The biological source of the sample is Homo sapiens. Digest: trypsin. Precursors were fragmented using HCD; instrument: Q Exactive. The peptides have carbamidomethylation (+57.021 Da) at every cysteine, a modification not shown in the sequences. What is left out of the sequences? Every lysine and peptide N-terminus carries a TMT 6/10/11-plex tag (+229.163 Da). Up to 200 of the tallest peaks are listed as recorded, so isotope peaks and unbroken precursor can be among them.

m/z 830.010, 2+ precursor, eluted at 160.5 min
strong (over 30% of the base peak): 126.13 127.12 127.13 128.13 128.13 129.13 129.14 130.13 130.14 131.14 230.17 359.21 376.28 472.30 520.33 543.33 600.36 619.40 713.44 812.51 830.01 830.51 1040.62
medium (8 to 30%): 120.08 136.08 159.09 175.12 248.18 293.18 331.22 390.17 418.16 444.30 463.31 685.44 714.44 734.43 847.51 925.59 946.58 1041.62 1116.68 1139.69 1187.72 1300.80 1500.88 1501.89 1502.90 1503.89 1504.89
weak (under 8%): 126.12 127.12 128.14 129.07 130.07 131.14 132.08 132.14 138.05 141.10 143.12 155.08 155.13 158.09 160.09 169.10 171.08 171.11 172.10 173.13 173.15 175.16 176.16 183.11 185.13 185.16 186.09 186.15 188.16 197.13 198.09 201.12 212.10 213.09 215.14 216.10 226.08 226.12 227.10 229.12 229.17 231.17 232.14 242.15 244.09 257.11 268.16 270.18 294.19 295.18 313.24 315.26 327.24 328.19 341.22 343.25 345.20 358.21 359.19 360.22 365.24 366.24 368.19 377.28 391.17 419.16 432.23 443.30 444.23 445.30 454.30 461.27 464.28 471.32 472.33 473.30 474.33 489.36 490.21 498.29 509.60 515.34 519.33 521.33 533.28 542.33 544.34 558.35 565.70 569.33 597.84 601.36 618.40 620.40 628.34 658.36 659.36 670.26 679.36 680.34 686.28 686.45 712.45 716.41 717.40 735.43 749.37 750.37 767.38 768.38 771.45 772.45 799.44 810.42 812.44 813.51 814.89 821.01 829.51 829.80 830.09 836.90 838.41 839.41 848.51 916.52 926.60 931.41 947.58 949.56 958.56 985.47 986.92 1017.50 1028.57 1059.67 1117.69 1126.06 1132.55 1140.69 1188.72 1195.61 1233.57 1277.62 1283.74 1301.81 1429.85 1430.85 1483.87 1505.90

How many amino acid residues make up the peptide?
A total of 12 residues.

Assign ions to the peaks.
376.28 = y1 +K, 463.31 = y2 +S, 520.33 = y3 +G, 619.40 = y4 +V, 734.43 = y5 +D, 847.51 = y6 +L, 946.58 = y7 +V, 1059.67 = y8 +I, 1116.68 = y9 +G, 1187.72 = y10 +A, 1300.80 = y11 +I, 359.21 = b1 +E, 472.30 = b2 +I, 543.33 = b3 +A, 600.36 = b4 +G, 713.44 = b5 +I, 812.51 = b6 +V, 925.59 = b7 +L, 1040.62 = b8 +D, 1139.69 = b9 +V, 1283.74 = b11 +GS, 445.30 = y2-H2O, 716.41 = y5-H2O, 717.40 = y5-NH3, 331.22 = a1, 444.30 = a2, 515.34 = a3, 685.44 = a5, 821.01 = precursor-H2O^2, 830.01 = precursor^2, 129.07 = internal AG, 143.12 = internal GI-CO, 171.11 = internal GI, 185.13 = internal IA, 201.12 = internal LD-CO, 229.12 = internal LD, 242.15 = internal IAG, 270.18 = internal GIV, 328.19 = internal VLD, 341.22 = internal AGIV, 230.17 = cleaved tag, 126.12 = reporter, 126.13 = reporter, 127.12 = reporter, 127.12 = reporter, 127.13 = reporter, 128.13 = reporter, 128.13 = reporter, 128.14 = reporter, 129.13 = reporter, 129.14 = reporter, 130.13 = reporter, 130.14 = reporter, 131.14 = reporter, 131.14 = reporter, 132.14 = reporter M+1, 231.17 = cleaved tag M+1, 360.22 = b1 M+1, 377.28 = y1 M+1, 473.30 = b2 M+1, 521.33 = y3 M+1, 544.34 = b3 M+1, 601.36 = b4 M+1, 620.40 = y4 M+1, 686.45 = a5 M+1, 714.44 = b5 M+1, 735.43 = y5 M+1, 813.51 = b6 M+1, 830.51 = precursor^2 M+1, 848.51 = y6 M+1, 926.60 = b7 M+1, 947.58 = y7 M+1, 1041.62 = b8 M+1, 1117.69 = y9 M+1, 1140.69 = b9 M+1, 1188.72 = y10 M+1

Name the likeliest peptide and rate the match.
EIAGIVLDVGSK (firm)

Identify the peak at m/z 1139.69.
mz=1139.69; ion=b9; description=the first 9 residues (EIAGIVLDV), charge 1+

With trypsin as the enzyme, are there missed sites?
None were missed.